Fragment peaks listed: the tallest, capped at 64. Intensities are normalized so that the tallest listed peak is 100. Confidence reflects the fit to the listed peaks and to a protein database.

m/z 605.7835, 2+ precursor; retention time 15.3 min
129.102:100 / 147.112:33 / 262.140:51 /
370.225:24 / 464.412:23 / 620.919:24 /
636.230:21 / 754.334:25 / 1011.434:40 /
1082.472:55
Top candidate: KAEQYAEEDK [99%]
Mods: none
Formula: C51H79N13O21
Calculated monoisotopic mass: 1209.5513 Da
Bond coverage: 5 of 9
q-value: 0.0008
Neutral mass: 1209.552 Da
Stretches of unproven order: E3-Q4, Y5-E8
Fragment matches: 147.112 y1, 262.140 y2, 754.334 y6, 1011.434 y8, 1082.472 y9, 129.102 y1-H2O

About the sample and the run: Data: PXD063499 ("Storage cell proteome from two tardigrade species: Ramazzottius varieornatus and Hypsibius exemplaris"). Species listed for the study: Ramazzottius varieornatus and Hypsibius exemplaris. The sample: material: storage cells; treatment: starved 48 h. For digestion, trypsin was used. Measured on Orbitrap Exploris 480 (HCD).